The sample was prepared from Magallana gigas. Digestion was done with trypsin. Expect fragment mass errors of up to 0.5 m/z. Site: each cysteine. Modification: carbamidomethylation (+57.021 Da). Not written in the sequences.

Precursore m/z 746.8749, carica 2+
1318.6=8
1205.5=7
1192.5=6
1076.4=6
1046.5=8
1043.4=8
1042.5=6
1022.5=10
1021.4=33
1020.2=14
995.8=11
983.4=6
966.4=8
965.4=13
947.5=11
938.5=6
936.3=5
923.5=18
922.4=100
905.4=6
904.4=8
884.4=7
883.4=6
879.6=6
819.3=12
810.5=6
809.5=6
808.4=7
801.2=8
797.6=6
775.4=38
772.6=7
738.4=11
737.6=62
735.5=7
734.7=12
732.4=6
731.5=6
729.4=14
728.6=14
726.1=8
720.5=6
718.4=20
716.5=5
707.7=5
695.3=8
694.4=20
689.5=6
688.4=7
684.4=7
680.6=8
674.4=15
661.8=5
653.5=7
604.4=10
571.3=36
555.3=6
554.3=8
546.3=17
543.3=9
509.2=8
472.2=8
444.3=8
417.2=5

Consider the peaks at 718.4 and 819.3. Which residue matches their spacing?
A residue mass of 101.0, that of threonine (T), matches the observed gap of 100.9.

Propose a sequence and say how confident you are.
1. GLDWVFTQEELR: 0.99

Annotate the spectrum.
mz,ion
417.2,y3
444.3,a4
472.2,b4
543.3,a5
546.3,y4
554.3,b5-NH3
571.3,b5
604.4,y9++
661.8,y10++
674.4,y5
718.4,b6
737.6,p-H2O++
775.4,y6
819.3,b7
904.4,y7-H2O
922.4,y7
923.5,y7 isotope
947.5,b8
1021.4,y8
1022.5,y8 isotope
1076.4,b9
1205.5,b10
1318.6,b11